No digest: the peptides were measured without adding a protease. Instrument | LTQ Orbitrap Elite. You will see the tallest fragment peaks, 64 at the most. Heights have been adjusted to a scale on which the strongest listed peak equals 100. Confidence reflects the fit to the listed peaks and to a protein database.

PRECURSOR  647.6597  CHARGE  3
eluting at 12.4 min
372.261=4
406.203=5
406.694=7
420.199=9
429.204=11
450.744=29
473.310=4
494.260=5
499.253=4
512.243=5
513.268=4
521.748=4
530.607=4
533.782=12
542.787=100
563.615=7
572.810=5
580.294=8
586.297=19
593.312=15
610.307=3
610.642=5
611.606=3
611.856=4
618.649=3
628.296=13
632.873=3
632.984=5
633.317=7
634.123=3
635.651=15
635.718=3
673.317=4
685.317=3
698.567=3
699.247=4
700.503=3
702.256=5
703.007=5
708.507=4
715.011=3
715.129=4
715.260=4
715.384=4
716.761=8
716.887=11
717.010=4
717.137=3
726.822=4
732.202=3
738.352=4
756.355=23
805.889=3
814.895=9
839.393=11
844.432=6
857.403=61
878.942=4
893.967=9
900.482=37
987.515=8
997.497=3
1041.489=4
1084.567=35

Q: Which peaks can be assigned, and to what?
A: {"y3 +PKK": 372.261, "y4 +T": 473.310, "y8": 900.482, "y8++": 450.744, "y9 +S": 987.515, "y9++": 494.260, "y10 +P": 1084.567, "y10++": 542.787, "y11++ +T": 593.312, "y16++": 814.895, "y17++ +K": 878.942, "y17+++": 586.297, "y18+++ +P": 618.649, "b5": 513.268, "b6 +D": 628.296, "b7 +G": 685.317, "b8 +A": 756.355, "b9 +T": 857.403, "b9++": 429.204, "b11 +PS": 1041.489, "y10-H2O++": 533.782, "y16-H2O++": 805.889, "b9-H2O": 839.393, "b9-H2O++": 420.199, "b11-H2O++": 512.243}

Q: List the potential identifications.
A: SPKAEDGATPSPSNETPKK
How sure: 99%